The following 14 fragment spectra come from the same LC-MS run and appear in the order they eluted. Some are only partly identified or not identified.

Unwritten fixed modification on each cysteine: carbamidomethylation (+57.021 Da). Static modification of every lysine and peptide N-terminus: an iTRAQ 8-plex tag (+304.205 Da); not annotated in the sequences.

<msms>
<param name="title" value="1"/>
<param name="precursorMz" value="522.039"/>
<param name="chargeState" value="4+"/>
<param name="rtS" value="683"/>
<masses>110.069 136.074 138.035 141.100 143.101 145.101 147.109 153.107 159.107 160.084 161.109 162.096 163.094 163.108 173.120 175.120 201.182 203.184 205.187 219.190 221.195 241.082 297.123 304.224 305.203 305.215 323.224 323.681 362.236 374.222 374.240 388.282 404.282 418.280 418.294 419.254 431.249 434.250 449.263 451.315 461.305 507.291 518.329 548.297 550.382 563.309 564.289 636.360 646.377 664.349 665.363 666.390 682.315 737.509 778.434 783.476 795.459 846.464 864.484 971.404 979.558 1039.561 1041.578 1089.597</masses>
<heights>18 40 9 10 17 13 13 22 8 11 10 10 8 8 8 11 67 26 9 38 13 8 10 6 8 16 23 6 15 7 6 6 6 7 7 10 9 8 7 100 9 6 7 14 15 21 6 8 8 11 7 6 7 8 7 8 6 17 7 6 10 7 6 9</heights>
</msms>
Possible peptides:
1) GSNTLSIQ[+0.9840]GQEDVK, 0.30
2) GSNTLSIQGQEDVK at M+1, 0.30
3) GSNTLSIQGQ[+0.9840]EDVK, 0.30
Deamidation and a 13C precursor both add about 1 Da.
Source protein: CAF17 C-terminal domain-containing protein (Ahy_B05g079077, A0A444Z8X5)
Peak labels, assuming the first:
362.236,b(1)
431.249,b(2)-H2O
449.263,b(2)
451.315,y(1)
550.382,y(2)
563.309,b(3)
636.360,a(4)
664.349,b(4)
846.464,b(6)-H2O

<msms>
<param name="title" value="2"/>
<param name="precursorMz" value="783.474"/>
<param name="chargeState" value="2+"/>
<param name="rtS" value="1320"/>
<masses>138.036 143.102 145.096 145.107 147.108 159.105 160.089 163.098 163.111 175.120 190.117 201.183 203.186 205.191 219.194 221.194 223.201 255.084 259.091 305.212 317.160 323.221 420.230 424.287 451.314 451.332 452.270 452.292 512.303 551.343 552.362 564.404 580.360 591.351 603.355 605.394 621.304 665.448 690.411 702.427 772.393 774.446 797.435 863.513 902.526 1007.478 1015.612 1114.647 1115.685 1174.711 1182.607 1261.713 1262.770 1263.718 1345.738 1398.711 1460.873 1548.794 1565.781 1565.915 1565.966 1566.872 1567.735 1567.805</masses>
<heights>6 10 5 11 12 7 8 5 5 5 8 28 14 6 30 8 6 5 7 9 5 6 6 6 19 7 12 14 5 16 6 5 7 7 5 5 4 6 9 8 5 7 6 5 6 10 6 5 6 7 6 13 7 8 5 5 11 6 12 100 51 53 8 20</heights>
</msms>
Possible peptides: no reliable match

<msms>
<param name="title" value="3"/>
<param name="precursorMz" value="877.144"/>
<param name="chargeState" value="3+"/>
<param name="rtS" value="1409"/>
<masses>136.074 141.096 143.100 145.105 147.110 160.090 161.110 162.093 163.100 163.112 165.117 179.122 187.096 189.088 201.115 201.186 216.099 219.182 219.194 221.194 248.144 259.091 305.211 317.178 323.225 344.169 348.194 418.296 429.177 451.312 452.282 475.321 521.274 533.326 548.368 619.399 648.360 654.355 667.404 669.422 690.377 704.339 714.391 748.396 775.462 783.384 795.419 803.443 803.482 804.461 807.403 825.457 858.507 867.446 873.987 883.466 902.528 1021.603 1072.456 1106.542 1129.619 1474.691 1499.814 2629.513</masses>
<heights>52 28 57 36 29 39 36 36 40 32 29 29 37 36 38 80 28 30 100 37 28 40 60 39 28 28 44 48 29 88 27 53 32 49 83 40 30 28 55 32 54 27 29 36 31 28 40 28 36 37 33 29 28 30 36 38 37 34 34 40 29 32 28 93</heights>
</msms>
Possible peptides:
1) LN[+0.9840]DKYQEFVTDSEK, 0.99
Calculated monoisotopic mass: 2628.4051 Da; Source protein: Uncharacterized protein (Ahy_A07g037359, A0A445CIH8)
Peak labels:
136.074,imm(Y)
418.296,b(1)
451.312,y(1)
533.326,b(2)
648.360,b(3)
667.404,y(3)
873.987,b(9)++
883.466,y(5)
1129.619,y(7)

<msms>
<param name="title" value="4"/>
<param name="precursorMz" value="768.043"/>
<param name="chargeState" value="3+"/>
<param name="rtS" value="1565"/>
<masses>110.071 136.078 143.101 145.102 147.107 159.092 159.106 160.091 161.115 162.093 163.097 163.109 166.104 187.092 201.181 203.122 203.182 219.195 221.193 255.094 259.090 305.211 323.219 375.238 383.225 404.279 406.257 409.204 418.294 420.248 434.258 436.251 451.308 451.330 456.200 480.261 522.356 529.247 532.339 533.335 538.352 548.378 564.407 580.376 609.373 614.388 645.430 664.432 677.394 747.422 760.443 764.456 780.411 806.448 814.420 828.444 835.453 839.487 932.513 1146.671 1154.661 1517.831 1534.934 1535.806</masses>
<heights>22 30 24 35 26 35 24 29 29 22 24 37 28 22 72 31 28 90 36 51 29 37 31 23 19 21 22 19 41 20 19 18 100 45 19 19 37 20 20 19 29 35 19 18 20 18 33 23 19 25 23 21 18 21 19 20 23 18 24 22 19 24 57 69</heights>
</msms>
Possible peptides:
1) DIADDGVEIDSCYALPSR at M+2, 0.35
2) something else, 0.65
Peak labels:
136.078,imm(Y)
305.211,cleaved tag
420.248,b(1)

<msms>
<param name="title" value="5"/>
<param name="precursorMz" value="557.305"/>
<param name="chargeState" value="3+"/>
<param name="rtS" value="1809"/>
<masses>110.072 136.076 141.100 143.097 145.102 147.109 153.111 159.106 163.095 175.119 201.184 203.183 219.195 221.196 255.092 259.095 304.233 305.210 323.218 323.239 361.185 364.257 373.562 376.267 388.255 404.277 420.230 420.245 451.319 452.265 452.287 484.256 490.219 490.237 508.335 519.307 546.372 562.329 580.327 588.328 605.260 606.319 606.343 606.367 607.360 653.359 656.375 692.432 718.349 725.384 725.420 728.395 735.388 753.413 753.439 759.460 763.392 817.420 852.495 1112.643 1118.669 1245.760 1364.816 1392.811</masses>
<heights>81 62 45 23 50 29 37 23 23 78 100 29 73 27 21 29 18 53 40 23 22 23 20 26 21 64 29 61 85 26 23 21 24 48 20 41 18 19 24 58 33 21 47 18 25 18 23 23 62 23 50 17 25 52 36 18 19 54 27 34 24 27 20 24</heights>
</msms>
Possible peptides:
1) DVSFVVLDEADR at M+1, 0.90
Calculated monoisotopic mass: 1667.8673 Da; Source protein: Helicase ATP-binding domain-containing protein (Ahy_B04g072649, A0A444ZNE5)
Peak labels:
175.119,y(1)
361.185,y(3)
420.245,b(1)
490.219,y(4)
519.307,b(2)
588.328,b(3)-H2O
605.260,y(5)
606.343,b(3)
718.349,y(6)
725.420,a(4)
735.388,b(4)-H2O
753.413,b(4)
817.420,y(7)
852.495,b(5)

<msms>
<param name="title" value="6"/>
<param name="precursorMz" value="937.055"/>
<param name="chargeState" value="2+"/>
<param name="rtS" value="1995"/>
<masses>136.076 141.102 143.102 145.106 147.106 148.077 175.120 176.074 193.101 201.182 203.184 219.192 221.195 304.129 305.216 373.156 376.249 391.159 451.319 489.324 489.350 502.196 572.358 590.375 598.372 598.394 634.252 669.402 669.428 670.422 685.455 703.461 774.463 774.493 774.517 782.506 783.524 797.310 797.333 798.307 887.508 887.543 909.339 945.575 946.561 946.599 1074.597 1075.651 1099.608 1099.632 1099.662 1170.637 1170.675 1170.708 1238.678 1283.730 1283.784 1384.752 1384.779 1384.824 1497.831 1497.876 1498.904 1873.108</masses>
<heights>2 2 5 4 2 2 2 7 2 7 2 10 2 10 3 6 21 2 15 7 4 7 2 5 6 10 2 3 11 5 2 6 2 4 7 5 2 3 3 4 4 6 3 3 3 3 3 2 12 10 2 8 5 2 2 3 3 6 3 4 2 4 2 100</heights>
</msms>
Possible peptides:
1) AITLAPN[+0.9840]ATIVAVASR, 0.85
2) something else, 0.15
Calculated monoisotopic mass: 1872.0987 Da; Source protein: Uncharacterized protein (Ahy_B05g073762, A0A444YWX2)
Peak labels:
175.120,y(1)
376.249,b(1)
489.324,b(2)
590.375,b(3)
685.455,b(4)-H2O
703.461,b(4)
774.493,b(5)
887.543,y(9)
1099.608,y(11)
1170.637,y(12)
1283.730,y(13)
1384.779,y(14)
1497.876,y(15)
1873.108,precursor

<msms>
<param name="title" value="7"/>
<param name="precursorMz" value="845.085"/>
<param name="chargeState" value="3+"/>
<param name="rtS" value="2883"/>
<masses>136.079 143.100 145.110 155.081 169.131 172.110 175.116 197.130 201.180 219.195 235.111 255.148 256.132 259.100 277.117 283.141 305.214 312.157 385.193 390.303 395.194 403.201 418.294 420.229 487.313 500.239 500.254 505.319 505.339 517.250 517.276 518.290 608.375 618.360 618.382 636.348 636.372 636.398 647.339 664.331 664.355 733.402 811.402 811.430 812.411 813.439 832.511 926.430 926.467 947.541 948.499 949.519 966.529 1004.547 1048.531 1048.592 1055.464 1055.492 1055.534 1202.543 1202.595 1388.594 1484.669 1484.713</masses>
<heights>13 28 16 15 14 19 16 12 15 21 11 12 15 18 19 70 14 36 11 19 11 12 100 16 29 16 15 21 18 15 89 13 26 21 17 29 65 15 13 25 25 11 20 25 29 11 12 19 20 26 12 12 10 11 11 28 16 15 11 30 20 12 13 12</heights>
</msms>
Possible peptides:
1) ISMPVN[+0.9840]TPGQFEDFFPASSR at M+1, 0.80
2) ISMPVNTPGQ[+0.9840]FEDFFPASSR at M+1, 0.05
Peak labels, assuming the first:
175.116,y(1)
283.141,int(PGQ)
390.303,a(1)
403.201,y(4)-NH3
418.294,b(1)
487.313,b(2)-H2O
500.239,y(5)-NH3
505.319,b(2)
517.276,y(5)
608.375,a(3)
618.360,b(3)-H2O
636.372,b(3)
664.331,y(6)
811.402,y(7)
812.411,y(7) isotope
926.430,y(8)
1055.492,y(9)
1202.543,y(10)
1484.669,y(13)

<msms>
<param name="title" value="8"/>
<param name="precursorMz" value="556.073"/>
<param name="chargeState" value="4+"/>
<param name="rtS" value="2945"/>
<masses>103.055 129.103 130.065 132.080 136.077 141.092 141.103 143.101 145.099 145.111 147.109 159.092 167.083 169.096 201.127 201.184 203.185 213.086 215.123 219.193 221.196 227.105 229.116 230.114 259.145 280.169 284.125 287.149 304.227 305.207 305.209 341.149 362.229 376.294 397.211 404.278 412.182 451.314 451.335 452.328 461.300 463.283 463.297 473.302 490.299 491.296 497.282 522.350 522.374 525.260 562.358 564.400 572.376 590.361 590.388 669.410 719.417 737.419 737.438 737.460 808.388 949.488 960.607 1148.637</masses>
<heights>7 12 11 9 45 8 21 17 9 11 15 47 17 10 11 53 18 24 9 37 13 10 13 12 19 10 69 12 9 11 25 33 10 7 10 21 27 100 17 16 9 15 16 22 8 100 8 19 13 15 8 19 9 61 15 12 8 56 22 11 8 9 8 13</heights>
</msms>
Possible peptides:
1) WVFPDQALPADLIK, 0.65
2) something else, 0.35
Peak labels:
159.092,imm(W)
284.125,int(PAD)
341.149,int(PDQ)
397.211,int(LPAD)
412.182,int(PDQA)
451.314,y(1)
463.297,a(1)
491.296,b(1)
562.358,a(2)
564.400,y(2)
590.361,b(2)
719.417,b(3)-H2O
737.438,b(3)
960.607,y(6)

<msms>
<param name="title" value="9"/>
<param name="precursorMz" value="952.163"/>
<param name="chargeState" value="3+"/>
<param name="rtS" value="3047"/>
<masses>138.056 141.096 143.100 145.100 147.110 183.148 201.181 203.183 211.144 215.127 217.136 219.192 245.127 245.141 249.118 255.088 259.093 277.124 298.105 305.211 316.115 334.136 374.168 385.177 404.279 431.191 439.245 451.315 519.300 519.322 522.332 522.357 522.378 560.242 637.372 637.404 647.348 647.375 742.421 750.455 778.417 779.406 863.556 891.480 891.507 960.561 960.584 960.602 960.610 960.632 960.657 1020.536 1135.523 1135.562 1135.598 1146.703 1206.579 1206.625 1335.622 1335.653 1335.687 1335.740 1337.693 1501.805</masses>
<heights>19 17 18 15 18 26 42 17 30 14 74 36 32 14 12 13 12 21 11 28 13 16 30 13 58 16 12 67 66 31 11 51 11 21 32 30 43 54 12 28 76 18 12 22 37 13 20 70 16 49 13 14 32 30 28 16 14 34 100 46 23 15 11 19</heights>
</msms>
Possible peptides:
1) VN[+0.9840]QMIEDAEPFEGEPLLDAK, 0.95
Calculated monoisotopic mass: 2853.4568 Da
Peak labels:
298.105,int(EDA-H2O)
305.211,cleaved tag
316.115,int(EDA)
374.168,int(EPF)
404.279,b(1)
431.191,int(PFEG)
451.315,y(1)
519.300,b(2)
522.357,y(2)
637.372,y(3)
647.375,b(3)
750.455,y(4)
778.417,b(4)
863.556,y(5)
891.480,b(5)
960.602,y(6)
1020.536,b(6)
1135.562,b(7)
1206.579,b(8)
1335.653,b(9)
1501.805,y(11)-H2O

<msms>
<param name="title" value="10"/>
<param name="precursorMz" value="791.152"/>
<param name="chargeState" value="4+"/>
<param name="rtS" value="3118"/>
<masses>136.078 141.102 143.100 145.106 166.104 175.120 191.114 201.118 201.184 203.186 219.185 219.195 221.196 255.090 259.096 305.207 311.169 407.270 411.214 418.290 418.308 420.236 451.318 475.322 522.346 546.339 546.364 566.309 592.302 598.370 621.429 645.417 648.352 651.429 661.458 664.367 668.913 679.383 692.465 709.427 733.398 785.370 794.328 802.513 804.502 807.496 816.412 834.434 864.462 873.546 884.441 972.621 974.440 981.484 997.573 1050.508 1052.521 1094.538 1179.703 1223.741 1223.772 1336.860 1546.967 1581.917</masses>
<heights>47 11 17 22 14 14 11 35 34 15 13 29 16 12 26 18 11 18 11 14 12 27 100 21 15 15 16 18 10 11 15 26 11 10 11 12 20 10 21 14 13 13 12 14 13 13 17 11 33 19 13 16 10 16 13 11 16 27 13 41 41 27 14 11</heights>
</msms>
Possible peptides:
1) DAQNTFAMLTTFNEVDMTNLM[+15.9949]K at M+2, 0.25
2) DAQNTFAMLTTFNEVDM[+15.9949]TNLMK at M+2, 0.15
3) DAQNTFAM[+15.9949]LTTFNEVDMTNLMK at M+2, 0.10
4) something else, 0.50
Same sequence; the site is what is uncertain.
Peak labels, assuming the first:
305.207,cleaved tag
420.236,b(1)
451.318,y(1)
816.412,b(5)-H2O
981.484,b(6)
1052.521,b(7)

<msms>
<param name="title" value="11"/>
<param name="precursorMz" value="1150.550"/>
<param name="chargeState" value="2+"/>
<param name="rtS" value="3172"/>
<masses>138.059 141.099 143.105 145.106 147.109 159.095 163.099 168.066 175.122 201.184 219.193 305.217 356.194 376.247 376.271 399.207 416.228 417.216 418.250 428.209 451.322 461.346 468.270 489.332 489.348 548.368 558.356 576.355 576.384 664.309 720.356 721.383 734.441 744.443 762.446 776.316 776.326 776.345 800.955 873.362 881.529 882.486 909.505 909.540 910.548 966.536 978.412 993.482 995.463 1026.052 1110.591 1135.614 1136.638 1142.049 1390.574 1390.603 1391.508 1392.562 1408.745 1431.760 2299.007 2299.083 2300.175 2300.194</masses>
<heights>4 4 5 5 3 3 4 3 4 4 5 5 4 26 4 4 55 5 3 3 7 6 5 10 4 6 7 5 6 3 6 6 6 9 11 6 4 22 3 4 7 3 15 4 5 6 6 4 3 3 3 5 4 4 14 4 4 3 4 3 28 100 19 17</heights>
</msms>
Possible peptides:
1) ALSWFPEWSN[+0.9840]NMDPSGR at M+1, 0.80
2) ALSWFPEWSNNMDPSGR at M+2, 0.05
3) something else, 0.15
Deamidation and a 13C precursor both add about 1 Da.
Peak labels, assuming the first:
175.122,y(1)
376.247,b(1)
416.228,y(4)
461.346,a(2)
489.332,b(2)
548.368,a(3)
558.356,b(3)-H2O
576.355,b(3)
744.443,b(4)-H2O
762.446,b(4)
776.326,y(7)
873.362,y(8)-H2O
909.505,b(5)
978.412,y(9)
1135.614,b(7)
1390.574,y(12)
1408.745,b(9)
2299.083,precursor

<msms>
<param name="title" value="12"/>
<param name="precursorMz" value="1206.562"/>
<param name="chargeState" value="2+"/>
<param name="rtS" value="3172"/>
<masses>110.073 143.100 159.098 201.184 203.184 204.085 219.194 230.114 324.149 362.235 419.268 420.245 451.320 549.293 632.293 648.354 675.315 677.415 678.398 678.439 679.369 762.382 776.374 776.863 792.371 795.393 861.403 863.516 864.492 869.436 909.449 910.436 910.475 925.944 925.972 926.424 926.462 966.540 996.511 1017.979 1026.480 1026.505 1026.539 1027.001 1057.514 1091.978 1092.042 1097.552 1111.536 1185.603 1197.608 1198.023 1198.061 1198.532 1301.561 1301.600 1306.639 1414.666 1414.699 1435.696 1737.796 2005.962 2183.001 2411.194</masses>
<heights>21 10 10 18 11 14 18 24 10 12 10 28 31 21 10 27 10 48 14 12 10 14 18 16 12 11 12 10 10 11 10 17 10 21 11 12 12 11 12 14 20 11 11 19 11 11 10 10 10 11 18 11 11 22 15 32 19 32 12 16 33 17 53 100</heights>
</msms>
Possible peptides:
1) GGPYCAFEDLHWLSNMPN, 0.99
Calculated monoisotopic mass: 2411.0981 Da; Source protein: Dipeptidylpeptidase IV N-terminal domain-containing protein (Ahy_A08g038268, A0A445BT13)
Peak labels:
110.073,imm(H)
230.114,y(2)
362.235,b(1)
675.315,y(6)
679.369,b(4)
776.374,b(11)++
861.403,y(7)
910.436,b(6)
925.944,b(13)++
1017.979,b(15)-NH3++
1026.480,b(15)++
1057.514,b(7)
1111.536,y(9)
1198.061,precursor-NH3++
1301.561,b(9)
1414.666,b(10)
1737.796,b(12)
2183.001,b(16)

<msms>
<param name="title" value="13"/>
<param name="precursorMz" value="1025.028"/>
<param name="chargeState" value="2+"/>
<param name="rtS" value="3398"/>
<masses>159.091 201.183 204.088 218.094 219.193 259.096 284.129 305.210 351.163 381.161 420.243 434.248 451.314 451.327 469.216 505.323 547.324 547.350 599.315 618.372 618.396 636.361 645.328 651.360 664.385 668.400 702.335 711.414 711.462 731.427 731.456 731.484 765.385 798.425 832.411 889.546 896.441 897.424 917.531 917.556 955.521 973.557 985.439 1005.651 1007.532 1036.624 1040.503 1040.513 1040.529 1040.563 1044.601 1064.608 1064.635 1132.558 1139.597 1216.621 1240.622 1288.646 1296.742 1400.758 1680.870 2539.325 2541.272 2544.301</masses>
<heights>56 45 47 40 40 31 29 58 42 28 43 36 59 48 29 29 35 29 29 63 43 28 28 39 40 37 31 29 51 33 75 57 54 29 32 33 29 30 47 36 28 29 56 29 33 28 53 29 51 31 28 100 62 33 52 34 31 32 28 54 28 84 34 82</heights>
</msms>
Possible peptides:
1) EIALWFPEGPANWQS, 0.50
2) something else, 0.50
Peak labels:
159.091,imm(W)
305.210,cleaved tag
434.248,b(1)
547.350,b(2)
618.372,b(3)
731.456,b(4)
917.531,b(5)
985.439,y(9)
1064.608,b(6)

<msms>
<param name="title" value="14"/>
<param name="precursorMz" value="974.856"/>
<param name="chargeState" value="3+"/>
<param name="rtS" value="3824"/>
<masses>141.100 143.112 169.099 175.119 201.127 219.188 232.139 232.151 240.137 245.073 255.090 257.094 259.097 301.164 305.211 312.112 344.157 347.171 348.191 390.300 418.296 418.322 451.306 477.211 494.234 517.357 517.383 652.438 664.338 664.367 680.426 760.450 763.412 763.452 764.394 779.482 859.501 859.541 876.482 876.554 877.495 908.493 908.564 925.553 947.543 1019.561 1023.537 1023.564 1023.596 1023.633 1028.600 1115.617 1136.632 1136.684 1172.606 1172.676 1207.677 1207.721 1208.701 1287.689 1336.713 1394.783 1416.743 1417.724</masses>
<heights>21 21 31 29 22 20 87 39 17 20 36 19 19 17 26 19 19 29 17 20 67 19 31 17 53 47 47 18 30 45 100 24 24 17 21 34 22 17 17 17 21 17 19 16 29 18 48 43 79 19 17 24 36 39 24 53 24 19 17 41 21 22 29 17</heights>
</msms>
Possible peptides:
1) IVYVEDIAEGLENGPAALVGLFN[+0.9840]GR at M+1, 0.65
2) IVYVEDIAEGLEN[+0.9840]GPAALVGLFN[+0.9840]GR, 0.25
3) something else, 0.10
Deamidation and a 13C precursor both add about 1 Da.
Peak labels, assuming the first:
175.119,y(1)
232.139,y(2)
305.211,cleaved tag
347.171,y(3)
390.300,a(1)
418.296,b(1)
477.211,y(4)-NH3
494.234,y(4)
517.357,b(2)
652.438,a(3)
664.338,y(6)
680.426,b(3)
763.412,y(7)
779.482,b(4)
876.482,y(8)
947.543,y(9)
1023.564,b(6)
1115.617,y(11)
1136.632,b(7)
1207.677,b(8)
1336.713,b(9)

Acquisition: Species sampled: Arachis hypogaea. Conditions of this sample: run type: fraction series; material: shell; extract: high-pH reversed-phase peptide fraction; itraq channels: mixed treatment conditions. Peptides were generated by digestion with trypsin. Recorded on TripleTOF 5600.